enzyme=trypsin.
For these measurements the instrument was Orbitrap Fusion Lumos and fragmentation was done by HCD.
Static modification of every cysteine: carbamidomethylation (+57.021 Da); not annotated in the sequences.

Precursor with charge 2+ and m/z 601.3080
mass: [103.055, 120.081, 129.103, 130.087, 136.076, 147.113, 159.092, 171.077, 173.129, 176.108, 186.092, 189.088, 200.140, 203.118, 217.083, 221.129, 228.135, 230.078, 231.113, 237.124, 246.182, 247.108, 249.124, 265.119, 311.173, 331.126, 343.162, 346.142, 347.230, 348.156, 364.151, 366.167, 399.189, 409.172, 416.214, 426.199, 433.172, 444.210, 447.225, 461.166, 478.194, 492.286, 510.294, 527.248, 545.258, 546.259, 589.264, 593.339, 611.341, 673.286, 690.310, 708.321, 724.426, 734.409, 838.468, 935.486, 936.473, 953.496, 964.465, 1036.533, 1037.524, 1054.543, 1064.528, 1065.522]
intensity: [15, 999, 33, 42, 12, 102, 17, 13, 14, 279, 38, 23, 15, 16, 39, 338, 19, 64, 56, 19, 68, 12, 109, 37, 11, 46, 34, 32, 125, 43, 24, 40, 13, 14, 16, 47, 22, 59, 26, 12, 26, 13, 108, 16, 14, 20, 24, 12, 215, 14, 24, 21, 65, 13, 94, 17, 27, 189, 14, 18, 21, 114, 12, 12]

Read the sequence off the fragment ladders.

The 2+ precursor ion, m/z 601.3080, has neutral mass 1200.601 Da.

y ions, from the C-terminus, starting at water plus a proton (19.018):
y1 147.113: +128.095 = K
y2 246.182: +99.069 = V
y3 347.230: +101.048 = T
y4 510.294: +163.064 = Y
y5 611.341: +101.047 = T
y6 724.426: +113.085 = L/I
y7 838.468: +114.042 = N
y8 953.496: +115.028 = D
y9 1054.543: +101.047 = T
Subtract the last y ion from the whole peptide (MH+): 147.07 = F

b series from the N-terminal end, starting value H+ (1.007):
b2 249.124: +248.117 = possibly F + T (order not shown)
b3 364.151: +115.027 = D
b4 478.194: +114.043 = N

The assignment is FTDNITYTVK, and calculation gives its mass as 1200.603 Da. The steps do not tell L from I, so the letters chosen there are not shown by the ladders.

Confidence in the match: 99%
Peak labels:
- F immonium, 120.081
- a2, 221.129
- y5, 611.341
- y8, 953.496
- y3, 347.230
- y9, 1054.543
- b2, 249.124
- y4, 510.294
- y1, 147.113
- y7, 838.468
- y2, 246.182
- y6, 724.426
- internal-DN, 230.078
- internal-TDNI, 444.210
- b2-H2O, 231.113
- internal-TDN, 331.126
- internal-TYT-H2O, 348.156
- y1-NH3, 130.087
- internal-TYT, 366.167
- internal-TD, 217.083
- internal-TY, 265.119
- internal-DNI, 343.162
- y1-H2O, 129.103
- b3-H2O, 346.142
- y8-NH3, 936.473
- b4, 478.194
- b3, 364.151
- internal-TD-CO, 189.088
- y9-NH3, 1037.524
- internal-NI, 228.135
- internal-TY-CO, 237.124
- y9-H2O, 1036.533
- y8-H2O, 935.486
- internal-NI-CO, 200.140
- y4-H2O, 492.286
- b4-NH3, 461.166
- internal-TY-H2O, 247.108
- Y immonium, 136.076